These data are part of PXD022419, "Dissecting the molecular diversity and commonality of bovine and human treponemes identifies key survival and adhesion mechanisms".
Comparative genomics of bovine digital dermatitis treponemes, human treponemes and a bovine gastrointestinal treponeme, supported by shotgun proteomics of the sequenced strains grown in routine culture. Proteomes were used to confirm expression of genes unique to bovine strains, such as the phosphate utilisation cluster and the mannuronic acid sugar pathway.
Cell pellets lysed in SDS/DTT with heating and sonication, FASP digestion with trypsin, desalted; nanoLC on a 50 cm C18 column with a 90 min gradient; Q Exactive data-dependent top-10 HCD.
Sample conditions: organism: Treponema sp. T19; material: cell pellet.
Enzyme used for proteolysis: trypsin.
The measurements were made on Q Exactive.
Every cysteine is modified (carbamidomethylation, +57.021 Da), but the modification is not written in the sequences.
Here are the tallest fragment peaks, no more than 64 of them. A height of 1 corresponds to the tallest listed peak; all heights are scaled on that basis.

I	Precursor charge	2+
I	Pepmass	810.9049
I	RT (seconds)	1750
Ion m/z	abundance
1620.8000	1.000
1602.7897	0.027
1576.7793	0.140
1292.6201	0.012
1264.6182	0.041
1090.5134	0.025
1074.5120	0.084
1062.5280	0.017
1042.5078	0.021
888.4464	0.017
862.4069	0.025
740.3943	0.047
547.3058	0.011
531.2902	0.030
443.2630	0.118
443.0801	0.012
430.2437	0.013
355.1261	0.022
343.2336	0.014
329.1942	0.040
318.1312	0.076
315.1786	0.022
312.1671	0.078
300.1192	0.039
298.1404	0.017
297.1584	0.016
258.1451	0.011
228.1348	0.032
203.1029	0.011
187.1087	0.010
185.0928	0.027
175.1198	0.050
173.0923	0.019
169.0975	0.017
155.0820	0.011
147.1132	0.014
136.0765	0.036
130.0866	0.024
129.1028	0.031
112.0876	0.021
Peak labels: 175.1198 -> y1 +R, 329.1942 -> y3 +PG, 430.2437 -> y4 +T, 531.2902 -> y5 +T, 888.4464 -> y8 +EVE, 1074.5120 -> y10 +GE, 228.1348 -> b2 +IN, 547.3058 -> b4 +YR, 862.4069 -> b7 +GEE, 1090.5134 -> b9 +VE, 1292.6201 -> b11 +TT, 312.1671 -> y3-NH3, 1062.5280 -> a9, 1264.6182 -> a11, 1620.8000 -> prec, 112.0876 -> imm. R-NH3, 136.0765 -> imm. Y
Peptide: INYRGEEVETTPGR
Confidence: 99%
Error: +3.0 ppm; Intensity explained: 67%; From protein: DNA-directed RNA polymerase subunit beta' (rpoC, A0AA87NRH8); Residues whose order the peaks leave open: I1-N2, Y3-R4, G5-E6, V8-E9, P12-G13